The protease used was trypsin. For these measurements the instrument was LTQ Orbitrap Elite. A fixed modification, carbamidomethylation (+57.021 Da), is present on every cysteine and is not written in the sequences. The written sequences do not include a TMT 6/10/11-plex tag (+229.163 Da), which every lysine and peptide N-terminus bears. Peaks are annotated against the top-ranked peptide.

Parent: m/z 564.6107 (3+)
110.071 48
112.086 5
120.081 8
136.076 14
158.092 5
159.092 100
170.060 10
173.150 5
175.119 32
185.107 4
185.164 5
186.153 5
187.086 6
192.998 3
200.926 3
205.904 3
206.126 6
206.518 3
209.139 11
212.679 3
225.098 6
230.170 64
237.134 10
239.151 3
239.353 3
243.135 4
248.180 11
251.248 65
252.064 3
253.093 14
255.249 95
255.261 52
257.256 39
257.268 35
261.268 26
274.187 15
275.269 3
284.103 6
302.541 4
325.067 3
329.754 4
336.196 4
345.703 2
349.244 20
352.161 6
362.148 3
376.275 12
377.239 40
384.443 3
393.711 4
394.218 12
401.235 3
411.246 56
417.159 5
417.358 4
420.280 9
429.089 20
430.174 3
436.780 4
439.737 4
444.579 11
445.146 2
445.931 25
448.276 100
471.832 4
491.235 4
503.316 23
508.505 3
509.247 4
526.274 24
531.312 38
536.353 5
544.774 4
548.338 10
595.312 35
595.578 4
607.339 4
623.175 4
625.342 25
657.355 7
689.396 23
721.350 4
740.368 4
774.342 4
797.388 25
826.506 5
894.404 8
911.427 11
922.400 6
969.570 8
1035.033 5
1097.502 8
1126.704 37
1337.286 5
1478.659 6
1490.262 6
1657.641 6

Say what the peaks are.
imm. H 110.071 | imm. R-NH3 112.086 | imm. F 120.081 | y1-NH3 158.092 | imm. W 159.092 | y1 175.119 | y3++ 206.126 | int HV-CO 209.139 | int DH-CO 225.098 | cleaved tag 230.170 | int HV 237.134 | int DH 253.093 | y2 274.187 | a1 349.244 | int VDH 352.161 | b1 377.239 | y3-NH3 394.218 | y3 411.246 | a2 420.280 | b2 448.276 | y4-NH3 509.247 | y4 526.274 | b3-CH4SO 531.312 | b3 595.312 | y5 625.342 | y6 740.368 | y7 797.388 | y8-NH3 894.404 | y8 911.427 | y9 1097.502

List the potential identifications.
FAM(ox)WNGDVDHVR (firm, 99%)

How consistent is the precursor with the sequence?
With a calculated m/z of 564.6102, the error comes to +0.8 ppm.

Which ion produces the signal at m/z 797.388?
The peak at m/z 797.388 is y7: the last 7 residues (GDVDHVR), charge 1+.

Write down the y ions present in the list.
y1, y2, y3, y4, y5, y6, y7, y8 and y9.